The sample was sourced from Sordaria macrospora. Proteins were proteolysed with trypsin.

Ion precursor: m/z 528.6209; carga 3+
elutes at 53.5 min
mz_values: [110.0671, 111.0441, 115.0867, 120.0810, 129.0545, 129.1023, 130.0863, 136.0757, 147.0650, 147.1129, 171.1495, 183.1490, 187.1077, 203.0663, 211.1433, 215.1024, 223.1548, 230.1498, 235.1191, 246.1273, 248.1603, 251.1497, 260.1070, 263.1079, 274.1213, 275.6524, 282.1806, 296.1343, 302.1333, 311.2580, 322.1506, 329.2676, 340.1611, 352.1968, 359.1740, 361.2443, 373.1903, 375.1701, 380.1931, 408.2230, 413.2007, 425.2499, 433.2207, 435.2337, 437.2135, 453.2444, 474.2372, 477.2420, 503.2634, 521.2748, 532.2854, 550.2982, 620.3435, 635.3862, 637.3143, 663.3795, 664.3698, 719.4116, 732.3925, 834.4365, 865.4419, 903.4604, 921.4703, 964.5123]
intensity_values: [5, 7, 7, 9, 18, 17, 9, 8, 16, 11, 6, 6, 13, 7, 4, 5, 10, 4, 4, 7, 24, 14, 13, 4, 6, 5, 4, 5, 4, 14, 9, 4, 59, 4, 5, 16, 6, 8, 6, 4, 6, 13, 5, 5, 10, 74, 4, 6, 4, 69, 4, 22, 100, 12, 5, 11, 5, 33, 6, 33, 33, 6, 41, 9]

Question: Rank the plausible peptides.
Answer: TTHIPLSDVVC(cam)LTK
Assignment confidence: very strong
Other contenders: none

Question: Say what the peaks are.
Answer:
- y5, 620.3435
- b4, 453.2444
- y4, 521.2748
- b3, 340.1611
- y8, 921.4703
- y6, 719.4116
- b8, 865.4419
- y7, 834.4365
- y2, 248.1603
- b5, 550.2982
- y1-H2O, 129.1023
- y3, 361.2443
- internal HI, 251.1497
- internal DV-CO, 187.1077
- a4, 425.2499
- internal VC(cam), 260.1070
- a6, 635.3862
- b6, 663.3795
- y1, 147.1129
- internal HI-CO, 223.1548
- b3-H2O, 322.1506
- b9, 964.5123
- y1-NH3, 130.0863
- internal C(cam)LT, 375.1701
- internal C(cam)L-CO, 246.1273
- internal SD, 203.0663
- y8-H2O, 903.4604
- internal IP-CO, 183.1490
- internal PLSD, 413.2007
- internal VC(cam)L, 373.1903
- internal C(cam)L, 274.1213
- internal DV, 215.1024
- b8²⁺, 433.2207
- b4-H2O, 435.2337
- internal VVC(cam), 359.1740
- b5²⁺, 275.6524
- internal THI, 352.1968
- y2-H2O, 230.1498
- internal VC(cam)LT, 474.2372
- internal IP, 211.1433
- y4-H2O, 503.2634
- internal SDV, 302.1333